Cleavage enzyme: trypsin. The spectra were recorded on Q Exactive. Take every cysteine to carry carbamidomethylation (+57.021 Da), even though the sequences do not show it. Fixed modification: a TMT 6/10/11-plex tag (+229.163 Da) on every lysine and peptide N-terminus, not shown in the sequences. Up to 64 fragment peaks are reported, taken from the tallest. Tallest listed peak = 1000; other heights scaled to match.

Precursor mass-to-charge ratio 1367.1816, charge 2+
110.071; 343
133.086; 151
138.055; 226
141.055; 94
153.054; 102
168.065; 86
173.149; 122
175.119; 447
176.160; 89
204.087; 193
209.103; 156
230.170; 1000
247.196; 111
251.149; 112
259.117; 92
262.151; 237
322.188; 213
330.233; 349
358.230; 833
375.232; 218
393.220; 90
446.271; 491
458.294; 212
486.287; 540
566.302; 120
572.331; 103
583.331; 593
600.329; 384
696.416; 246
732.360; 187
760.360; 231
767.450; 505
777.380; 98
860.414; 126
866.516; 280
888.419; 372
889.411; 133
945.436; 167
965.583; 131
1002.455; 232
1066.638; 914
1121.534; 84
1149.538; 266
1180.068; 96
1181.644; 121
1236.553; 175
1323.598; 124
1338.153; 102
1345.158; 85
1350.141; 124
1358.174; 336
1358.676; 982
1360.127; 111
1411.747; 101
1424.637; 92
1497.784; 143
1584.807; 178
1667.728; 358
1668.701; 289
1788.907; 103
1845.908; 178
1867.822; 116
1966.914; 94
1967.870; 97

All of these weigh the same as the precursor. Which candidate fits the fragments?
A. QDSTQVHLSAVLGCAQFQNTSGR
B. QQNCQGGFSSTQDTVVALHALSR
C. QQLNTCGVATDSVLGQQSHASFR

B, QQNCQGGFSSTQDTVVALHALSR.

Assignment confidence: confident, 99%
Fragment matches:
ion	m/z
y(1)	175.119
y(2)	262.151
y(3)	375.232
y(4)	446.271
y(5)	583.331
y(6)	696.416
y(7)	767.450
y(8)	866.516
y(9)	965.583
y(10)	1066.638
y(11)	1181.644
y(14)	1497.784
y(15)	1584.807
y(17)	1788.907
b(1)	358.230
b(2)	486.287
b(3)	600.329
b(4)	760.360
b(5)	888.419
b(6)	945.436
b(7)	1002.455
b(8)	1149.538
b(9)	1236.553
b(10)	1323.598
b(11)	1424.637
b(13)	1667.728
b(15)	1867.822
b(16)	1966.914
b(20)(2+)	1180.068
y(5)-NH3	566.302
a(1)	330.233
a(2)	458.294
a(3)	572.331
a(4)	732.360
a(8)	1121.534
p-H2O(2+)	1358.174
p-NH3(2+)	1358.676
int(HA)	209.103
int(LH)	251.149
int(ALH)	322.188
H immonium	110.071
intact tag	230.170